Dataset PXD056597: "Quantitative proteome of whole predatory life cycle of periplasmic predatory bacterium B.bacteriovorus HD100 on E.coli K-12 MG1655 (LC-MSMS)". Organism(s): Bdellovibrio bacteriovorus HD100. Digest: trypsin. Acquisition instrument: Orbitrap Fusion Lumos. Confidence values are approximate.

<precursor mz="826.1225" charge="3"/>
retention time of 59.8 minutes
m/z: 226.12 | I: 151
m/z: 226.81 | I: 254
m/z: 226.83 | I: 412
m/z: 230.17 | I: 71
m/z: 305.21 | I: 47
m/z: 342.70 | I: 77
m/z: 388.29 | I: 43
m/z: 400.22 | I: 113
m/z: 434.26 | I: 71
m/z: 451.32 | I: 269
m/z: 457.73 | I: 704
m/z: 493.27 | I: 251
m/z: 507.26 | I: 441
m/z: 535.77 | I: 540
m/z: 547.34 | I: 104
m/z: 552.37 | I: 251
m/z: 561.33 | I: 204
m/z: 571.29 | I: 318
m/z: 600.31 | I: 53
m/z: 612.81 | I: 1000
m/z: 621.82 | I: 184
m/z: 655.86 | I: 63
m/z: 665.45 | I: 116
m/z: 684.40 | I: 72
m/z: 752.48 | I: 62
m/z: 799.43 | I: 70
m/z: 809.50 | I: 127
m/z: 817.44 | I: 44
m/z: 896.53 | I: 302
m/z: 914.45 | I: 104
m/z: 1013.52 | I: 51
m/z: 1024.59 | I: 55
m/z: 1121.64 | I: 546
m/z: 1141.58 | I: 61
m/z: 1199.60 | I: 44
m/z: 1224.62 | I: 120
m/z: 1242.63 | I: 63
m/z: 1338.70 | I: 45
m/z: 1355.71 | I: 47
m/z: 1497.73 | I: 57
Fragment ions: 451.32 y1 +K[TMTpro] | 552.37 y2 +T | 665.45 y3 +L | 752.48 y4 +S | 809.50 y5 +G | 896.53 y6 +S | 1024.59 y7 +Q | 1121.64 y8 +P | 561.33 y8++ | 434.26 b1 +[TMTpro]-E | 547.34 b2 +L | 684.40 b3 +H | 342.70 b3++ | 799.43 b4 +D | 400.22 b4++ | 914.45 b5 +D | 457.73 b5++ | 1013.52 b6 +V | 507.26 b6++ | 535.77 b7++ +G | 1141.58 b8 +A | 571.29 b8++ | 1242.63 b9 +T | 621.82 b9++ | 1355.71 b10 +I | 1224.62 b9-H2O | 612.81 b9-H2O++ | 226.12 internal PQ | 305.21 tag ion
Suggested sequence: [TMTpro]-ELHDDVGATIPQSGSLTK[TMTpro]
Conf.: 99%
Formula: C95[13C]14H180N24[15N]4O36; Precursor mass error: -0.4 ppm; Cleavages seen: 17 of 17; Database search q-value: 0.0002; From protein: Uracil-DNA glycosylase (ung, Q6MHP0); Species: Bdellovibrio bacteriovorus; Precursor neutral mass: 2475.346 Da